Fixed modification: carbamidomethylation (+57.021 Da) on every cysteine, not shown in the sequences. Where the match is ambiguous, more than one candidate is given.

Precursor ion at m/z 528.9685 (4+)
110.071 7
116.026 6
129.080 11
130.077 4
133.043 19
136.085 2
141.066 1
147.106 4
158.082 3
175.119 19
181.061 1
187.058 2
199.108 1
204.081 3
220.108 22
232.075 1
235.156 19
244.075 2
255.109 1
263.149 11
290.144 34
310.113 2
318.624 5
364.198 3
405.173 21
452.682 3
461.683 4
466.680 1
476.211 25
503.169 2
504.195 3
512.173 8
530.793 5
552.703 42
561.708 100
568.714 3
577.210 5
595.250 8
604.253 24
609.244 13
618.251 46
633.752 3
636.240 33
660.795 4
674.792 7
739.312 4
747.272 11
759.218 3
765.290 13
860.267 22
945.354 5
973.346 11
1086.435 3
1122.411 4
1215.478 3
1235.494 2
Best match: [Delta:H(2)C(2)]-VHTECCHGDLLECADDR
Est. probability: 0.85
Monoisotopic mass: 2111.8459 Da
Mass error: -0.5 ppm
Share of listed intensity explained: 72%
Source protein: Albumin (ALB, P02768)
Position in protein: 265-281
Species: Homo sapiens
Precursor neutral mass: 2111.845 Da
Assignments: b9++ at 561.708, b10++ at 618.251, b9-H2O++ at 552.703, y2 at 290.144, y5 at 636.240, y4 at 476.211, y3 at 405.173, a2 at 235.156, y1 at 175.119, Imm-C(cam) at 133.043, y6 at 765.290, b10-H2O++ at 609.244, b2 at 263.149, y6-H2O at 747.272, Imm-H at 110.071, b11++ at 674.792, y5++ at 318.624, b9 at 1122.411, b12++ at 739.312, CA-CO internal at 204.081, b8++ at 504.195, b3 at 364.198, y5-NH3++ at 310.113, b10 at 1235.494, b7-H2O++ at 466.680, CA internal at 232.075

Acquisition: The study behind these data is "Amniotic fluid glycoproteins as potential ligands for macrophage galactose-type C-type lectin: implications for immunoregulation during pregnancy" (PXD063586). Derived from Homo sapiens. Recorded for this sample: material: amniotic fluid. The digesting enzyme was trypsin. Instrument: Orbitrap Exploris 480.